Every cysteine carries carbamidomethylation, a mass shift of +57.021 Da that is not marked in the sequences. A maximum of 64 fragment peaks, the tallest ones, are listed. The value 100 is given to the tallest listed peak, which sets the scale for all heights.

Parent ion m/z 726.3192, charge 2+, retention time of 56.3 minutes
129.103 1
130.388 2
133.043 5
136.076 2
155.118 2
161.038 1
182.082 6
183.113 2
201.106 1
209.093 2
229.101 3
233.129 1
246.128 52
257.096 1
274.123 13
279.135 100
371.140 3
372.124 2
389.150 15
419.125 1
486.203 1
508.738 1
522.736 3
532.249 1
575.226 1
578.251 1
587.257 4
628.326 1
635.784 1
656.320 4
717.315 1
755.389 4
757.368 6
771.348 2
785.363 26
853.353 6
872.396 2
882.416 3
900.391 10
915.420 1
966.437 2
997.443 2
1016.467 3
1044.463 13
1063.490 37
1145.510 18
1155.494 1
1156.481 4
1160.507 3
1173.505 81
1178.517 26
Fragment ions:
182.082 → y1
279.135 → y2
853.353 → y6
966.437 → y7
1063.490 → y8
532.249 → y8²⁺
1178.517 → y9
274.123 → b2
389.150 → b3
486.203 → b4
755.389 → b6
915.420 → b7
1044.463 → b8
522.736 → b8²⁺
1173.505 → b9
587.257 → b9²⁺
635.784 → b10²⁺
1160.507 → y9-H2O
371.140 → b3-H2O
1155.494 → b9-H2O
1156.481 → b9-NH3
578.251 → b9-H2O²⁺
133.043 → a1
246.128 → a2
1016.467 → a8
1145.510 → a9
717.315 → p-H2O²⁺
419.125 → internal CEE
575.226 → internal RCEE
656.320 → internal PIRCE
785.363 → internal PIRCEE
136.076 → Y immonium
Peptide matches:
1. CIDPIRCEEPY | 0.99
PTMs: only the fixed ones
Molecular formula: C61H94N16O21S2
Mass error: +1.2 ppm
Bond coverage: 9 of 10
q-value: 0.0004
From protein: Fibulin-5 (FBLN5, Q9UBX5)
Location: 314-324
Organism: Homo sapiens
Neutral mass: 1450.624 Da
Termini: one end was not made by the enzyme
Order taken from the database: C1-I2

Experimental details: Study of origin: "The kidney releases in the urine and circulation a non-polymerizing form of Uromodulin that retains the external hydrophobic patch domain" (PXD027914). Sample source (organism): Homo sapiens. Sample details: method: Orbitrap Fusion Lumos, chymotrypsin digest, EThcD. The peptides result from digestion with chymotrypsin. The method of fragmentation was HCD.